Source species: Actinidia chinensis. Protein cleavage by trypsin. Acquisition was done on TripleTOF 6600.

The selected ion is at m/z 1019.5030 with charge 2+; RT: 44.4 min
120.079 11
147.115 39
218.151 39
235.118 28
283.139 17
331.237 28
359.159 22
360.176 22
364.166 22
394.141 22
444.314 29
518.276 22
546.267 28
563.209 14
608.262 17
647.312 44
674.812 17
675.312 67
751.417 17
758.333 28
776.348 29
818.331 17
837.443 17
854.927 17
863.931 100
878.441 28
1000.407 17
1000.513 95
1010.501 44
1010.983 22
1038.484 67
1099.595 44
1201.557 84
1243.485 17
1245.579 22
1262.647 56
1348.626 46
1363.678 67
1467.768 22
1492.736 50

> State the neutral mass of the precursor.
2036.991 Da, obtained as 2 × (m/z − 1.00728).

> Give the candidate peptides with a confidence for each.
{"[Gln->pyro-Glu]-QTVPHETYVYFMDLLAK": 0.99}

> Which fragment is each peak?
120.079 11 imm. F
147.115 39 y1
218.151 39 y2
235.118 28 int(PH)
283.139 17 none
331.237 28 y3
359.159 22 none
360.176 22 none
364.166 22 none
394.141 22 int(FMD)
444.314 29 y4
518.276 22 none
546.267 28 b5
563.209 14 none
608.262 17 none
647.312 44 a6
674.812 17 b11 2+
675.312 67 b6
751.417 17 none
758.333 28 b7-H2O
776.348 29 b7
818.331 17 none
837.443 17 y7
854.927 17 y14-H2O 2+
863.931 100 y14 2+
878.441 28 none
1000.407 17 none
1000.513 95 y8
1010.501 44 precursor-H2O 2+
1010.983 22 precursor-NH3 2+
1038.484 67 b9
1099.595 44 y9
1201.557 84 b10
1243.485 17 none
1245.579 22 none
1262.647 56 y10
1348.626 46 b11
1363.678 67 y11
1467.768 22 none
1492.736 50 y12